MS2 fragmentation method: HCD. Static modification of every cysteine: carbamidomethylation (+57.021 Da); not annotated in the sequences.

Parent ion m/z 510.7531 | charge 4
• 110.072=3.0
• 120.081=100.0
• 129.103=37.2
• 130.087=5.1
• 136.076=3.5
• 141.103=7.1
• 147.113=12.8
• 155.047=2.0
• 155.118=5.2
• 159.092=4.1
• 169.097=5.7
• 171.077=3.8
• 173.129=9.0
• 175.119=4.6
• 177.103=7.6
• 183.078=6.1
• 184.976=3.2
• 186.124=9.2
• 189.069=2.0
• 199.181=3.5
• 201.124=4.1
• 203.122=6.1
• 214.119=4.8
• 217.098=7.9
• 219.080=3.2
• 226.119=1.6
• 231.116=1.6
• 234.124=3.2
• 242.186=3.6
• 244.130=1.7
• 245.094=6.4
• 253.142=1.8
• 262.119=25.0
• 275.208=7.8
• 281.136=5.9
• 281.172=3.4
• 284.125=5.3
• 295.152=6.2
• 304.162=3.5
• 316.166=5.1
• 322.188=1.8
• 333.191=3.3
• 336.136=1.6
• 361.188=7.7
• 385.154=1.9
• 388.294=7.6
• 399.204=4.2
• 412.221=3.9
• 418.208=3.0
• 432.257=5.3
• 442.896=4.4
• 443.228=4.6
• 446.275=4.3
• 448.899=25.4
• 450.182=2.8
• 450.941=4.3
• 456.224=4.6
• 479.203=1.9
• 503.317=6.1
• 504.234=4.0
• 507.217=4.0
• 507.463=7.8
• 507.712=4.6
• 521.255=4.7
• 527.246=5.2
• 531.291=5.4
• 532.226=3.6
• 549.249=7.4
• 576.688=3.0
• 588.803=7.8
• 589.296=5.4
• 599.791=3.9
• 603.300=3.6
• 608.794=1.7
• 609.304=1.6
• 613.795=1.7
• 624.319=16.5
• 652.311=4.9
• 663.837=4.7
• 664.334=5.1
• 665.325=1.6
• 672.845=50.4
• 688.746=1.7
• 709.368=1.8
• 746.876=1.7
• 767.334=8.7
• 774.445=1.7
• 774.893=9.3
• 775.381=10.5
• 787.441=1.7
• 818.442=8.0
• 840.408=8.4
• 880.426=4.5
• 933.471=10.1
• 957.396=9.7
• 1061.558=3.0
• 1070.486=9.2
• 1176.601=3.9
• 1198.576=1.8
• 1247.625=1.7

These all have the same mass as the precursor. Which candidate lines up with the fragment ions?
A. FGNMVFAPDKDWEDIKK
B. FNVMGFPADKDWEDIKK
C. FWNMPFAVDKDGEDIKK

Candidate B: FNVMGFPADKDWEDIKK.

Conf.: 0.99
Identified fragments: 120.081 -> immonium F | 672.845 -> y11++ | 129.103 -> y1-H2O | 448.899 -> y11+++ | 262.119 -> b2 | 624.319 -> y10++ | 147.113 -> y1 | 933.471 -> y7 | 774.893 -> y13++ | 186.124 -> internal-NV-CO | 840.408 -> y14++ | 818.442 -> y6 | 588.803 -> y9++ | 275.208 -> y2 | 361.188 -> b3 | 388.294 -> y3 | 549.249 -> b5 | 141.103 -> internal-PA-CO | 245.094 -> b2-NH3 | 503.317 -> y4 | 203.122 -> internal-VM-CO | 169.097 -> internal-PA | 531.291 -> y8++ | 284.125 -> internal-PAD | 527.246 -> internal-PADKD | 316.166 -> internal-FPA | 664.334 -> y11-NH3++ | 130.087 -> y1-NH3 | 214.119 -> internal-NV | 521.255 -> a5 | 663.837 -> y11-H2O++ | 159.092 -> immonium W | 412.221 -> internal-PADK | 1176.601 -> y9 | 242.186 -> internal-IK | 532.226 -> b5-NH3 | 333.191 -> a3 | 234.124 -> a2 | 1061.558 -> y8 | 189.069 -> internal-MG | 1247.625 -> y10 | 244.130 -> internal-DK | 231.116 -> internal-VM | 336.136 -> internal-MGF